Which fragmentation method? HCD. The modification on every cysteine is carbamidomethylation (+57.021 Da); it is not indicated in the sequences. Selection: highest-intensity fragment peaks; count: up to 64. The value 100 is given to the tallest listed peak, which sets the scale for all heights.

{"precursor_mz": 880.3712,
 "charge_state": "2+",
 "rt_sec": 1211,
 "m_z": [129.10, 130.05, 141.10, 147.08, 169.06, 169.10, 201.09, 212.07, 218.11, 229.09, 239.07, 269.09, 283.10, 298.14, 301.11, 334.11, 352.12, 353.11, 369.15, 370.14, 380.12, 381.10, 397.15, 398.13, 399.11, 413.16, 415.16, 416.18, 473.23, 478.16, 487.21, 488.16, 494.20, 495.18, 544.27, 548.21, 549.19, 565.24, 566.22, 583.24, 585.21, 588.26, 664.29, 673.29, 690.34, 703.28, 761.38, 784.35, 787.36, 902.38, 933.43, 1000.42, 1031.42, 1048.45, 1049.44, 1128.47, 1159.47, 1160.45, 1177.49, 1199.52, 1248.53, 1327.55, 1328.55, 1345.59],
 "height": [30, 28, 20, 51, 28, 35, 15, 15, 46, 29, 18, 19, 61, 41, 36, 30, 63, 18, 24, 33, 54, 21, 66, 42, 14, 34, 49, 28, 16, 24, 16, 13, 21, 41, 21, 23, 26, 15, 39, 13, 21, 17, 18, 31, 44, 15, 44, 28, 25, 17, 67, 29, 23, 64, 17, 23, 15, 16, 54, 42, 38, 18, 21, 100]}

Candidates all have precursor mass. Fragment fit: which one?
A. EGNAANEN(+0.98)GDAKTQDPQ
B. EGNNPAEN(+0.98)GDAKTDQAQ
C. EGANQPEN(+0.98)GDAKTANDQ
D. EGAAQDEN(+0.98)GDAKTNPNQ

Option B: EGNNPAEN(+0.98)GDAKTDQAQ.

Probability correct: 99%
Identified fragments: y1-NH3 130.05, internal PA-CO 141.10, y1 147.08, b2-H2O 169.06, internal PA 169.10, y2-NH3 201.09, y2 218.11, internal NN 229.09, b3-H2O 283.10, internal PAE 298.14, b3 301.11, b4-H2O 397.15, b4-NH3 398.13, internal PAEN(+0.98) 413.16, b4 415.16, internal TDQA 416.18, internal KTDQ 473.23, b5-H2O 494.20, b5-NH3 495.18, b6-H2O 565.24, b6-NH3 566.22, b6 583.24, internal PAEN(+0.98)GD 585.21, y13-H2O 2+ 664.29, y13 2+ 673.29, y6 690.34, y7 761.38, y9 933.43, y10-NH3 1031.42, y10 1048.45, y11 1177.49, y12 1248.53, y13-NH3 1328.55, y13 1345.59